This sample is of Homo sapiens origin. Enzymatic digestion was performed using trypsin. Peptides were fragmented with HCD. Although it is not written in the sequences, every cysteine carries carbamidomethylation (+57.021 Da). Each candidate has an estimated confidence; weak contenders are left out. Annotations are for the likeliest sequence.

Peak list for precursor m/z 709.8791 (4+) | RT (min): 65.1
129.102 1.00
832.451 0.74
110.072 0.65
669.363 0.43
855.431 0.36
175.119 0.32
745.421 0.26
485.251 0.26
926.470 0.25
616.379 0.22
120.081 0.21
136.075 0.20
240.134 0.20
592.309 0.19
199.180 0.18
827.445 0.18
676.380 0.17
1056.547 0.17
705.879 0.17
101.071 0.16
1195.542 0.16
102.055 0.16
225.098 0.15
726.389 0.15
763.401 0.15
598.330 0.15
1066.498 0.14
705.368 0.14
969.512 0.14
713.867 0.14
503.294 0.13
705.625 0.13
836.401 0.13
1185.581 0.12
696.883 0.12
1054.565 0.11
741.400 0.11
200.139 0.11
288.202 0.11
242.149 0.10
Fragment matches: 175.119 (y1) | 503.294 (y4) | 616.379 (y5) | 745.421 (y6) | 832.451 (y7) | 969.512 (y8) | 1056.547 (y9) | 1185.581 (y10) | 713.867 (y13^2) | 763.401 (y14^2) | 827.445 (y15^2) | 485.251 (b4) | 598.330 (b5) | 726.389 (b6) | 855.431 (b7) | 926.470 (b8) | 1054.565 (b9) | 592.309 (b10^2) | 741.400 (b13^2) | 696.883 (b12-H2O^2) | 705.368 (p-H2O^4) | 705.625 (p-NH3^4) | 200.139 (internal-AK) | 225.098 (internal-SH) | 242.149 (internal-LQ) | 101.071 (Q immonium) | 102.055 (E immonium) | 110.072 (H immonium) | 705.879 (p-NH3^4 13C)
Putative IDs:
- ARQELQEAKEKVAGIESHSELQISR - almost certain, 99%
Mods: none
Explained intensity: 67%
Source protein: Nuclear mitotic apparatus protein 1 (NUMA1, Q14980)
Observed mass: 2835.487 Da
Order not fixed by the main ion series: A1-E4, G14-I15, Q22-S24